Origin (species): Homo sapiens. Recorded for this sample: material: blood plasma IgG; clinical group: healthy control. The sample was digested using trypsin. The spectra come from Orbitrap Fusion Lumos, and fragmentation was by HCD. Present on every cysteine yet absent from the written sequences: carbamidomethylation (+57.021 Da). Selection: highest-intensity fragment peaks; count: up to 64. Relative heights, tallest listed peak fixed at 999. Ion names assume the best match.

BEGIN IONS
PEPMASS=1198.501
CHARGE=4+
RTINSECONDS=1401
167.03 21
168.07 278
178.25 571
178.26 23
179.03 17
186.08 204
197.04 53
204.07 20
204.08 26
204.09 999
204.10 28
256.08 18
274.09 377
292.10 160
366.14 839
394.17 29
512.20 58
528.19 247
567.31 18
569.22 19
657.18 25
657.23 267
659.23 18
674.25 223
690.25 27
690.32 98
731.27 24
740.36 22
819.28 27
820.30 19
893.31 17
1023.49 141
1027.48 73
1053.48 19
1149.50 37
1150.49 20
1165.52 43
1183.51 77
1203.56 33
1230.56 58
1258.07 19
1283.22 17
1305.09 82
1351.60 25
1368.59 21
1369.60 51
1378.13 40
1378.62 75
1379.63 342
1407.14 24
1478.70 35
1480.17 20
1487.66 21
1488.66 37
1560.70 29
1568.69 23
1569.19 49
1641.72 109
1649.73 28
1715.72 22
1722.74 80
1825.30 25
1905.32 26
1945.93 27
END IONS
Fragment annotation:
394.17 y3 +SCK
1023.49 y9
1183.51 y10 +C
1379.63 y12 +PV
690.32 y12^2
1478.70 y13 +V
1945.93 y17
1053.48 y18^2 +C
1027.48 b9
1165.52 y10-H2O
168.07 oxonium HexNAc-2H2O
186.08 oxonium HexNAc-H2O
204.09 oxonium HexNAc
274.09 oxonium NeuAc-H2O
292.10 oxonium NeuAc
366.14 oxonium HexHexNAc
512.20 oxonium HexHexNAcFuc
528.19 oxonium Hex2HexNAc
657.23 oxonium HexHexNAcNeuAc
1203.56 Y0^2
1305.09 Y1^2
1378.13 Y1+Fuc^2
1487.66 Y3^2
1568.69 Y4^2
1649.73 Y5^2
567.31 internal PQLEV
1378.62 Y1+Fuc^2+i
1569.19 Y4^2+i
Leading candidate: N(HexNAc4Hex7Fuc1NeuAc1)VSCPQLEVPVCPSGFQLSCK as its M+1 isotope
Reliability: good
Formula: C193H313N33O100S3
Calculated monoisotopic mass: 4788.9584 Da
Matched intensity: 72%
Cleavages seen: 7 of 20
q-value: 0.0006
Source protein: von Willebrand factor (VWF, P04275)
Residues: 2546-2566
Species: Homo sapiens
Observed mass: 4789.975 Da (M+1 peak)